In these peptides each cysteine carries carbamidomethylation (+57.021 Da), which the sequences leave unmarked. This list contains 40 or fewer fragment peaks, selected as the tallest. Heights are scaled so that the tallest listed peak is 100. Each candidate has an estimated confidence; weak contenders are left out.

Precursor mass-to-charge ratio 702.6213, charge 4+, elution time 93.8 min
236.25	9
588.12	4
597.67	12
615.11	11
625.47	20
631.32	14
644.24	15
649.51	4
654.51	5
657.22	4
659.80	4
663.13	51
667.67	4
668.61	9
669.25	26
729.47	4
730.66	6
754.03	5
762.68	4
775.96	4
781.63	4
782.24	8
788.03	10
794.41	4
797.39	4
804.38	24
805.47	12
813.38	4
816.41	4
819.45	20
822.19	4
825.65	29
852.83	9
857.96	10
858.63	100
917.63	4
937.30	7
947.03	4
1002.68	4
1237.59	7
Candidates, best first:
1. DRRQGIVHVIGPEQGFTLPGTTLVCG (good)
Mods: only the fixed ones; Molecular formula: C122H199N37O37S; Calculated monoisotopic mass: 2806.4548 Da; Precursor error: +0.4 ppm; Matched intensity: 64%; Cleavages seen: 10 of 25; From protein: 3-isopropylmalate dehydratase (leu2, O14289); Residues the ladder does not order: D1-V7, H8-I10, G11-E13, Q14-G15, P19-T21, T22-L23, C25-G26
Peak annotations: {"236.25": "y2", "804.38": "y8", "917.63": "y9", "825.65": "b7", "588.12": "b10 2+", "729.47": "b13 2+", "822.19": "b15 2+", "597.67": "b16 3+", "631.32": "b17 3+", "1002.68": "b18 2+", "754.03": "b21 3+", "1237.59": "b23 2+", "858.63": "b24 3+", "937.30": "b17-H2O 2+", "663.13": "b18-H2O 3+", "625.47": "b17-H2O 3+ or b17-NH3 3+", "805.47": "y8 iso1"}

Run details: Origin (species): Schizosaccharomyces pombe OY26. Experimental condition: strain: oy26; material: whole cell lysate; extract: in-gel digest with AspN. The protease here was Asp-N. MS instrument: LTQ Orbitrap Elite | fragmentation: CID. Fragment tolerance: 0.5 m/z.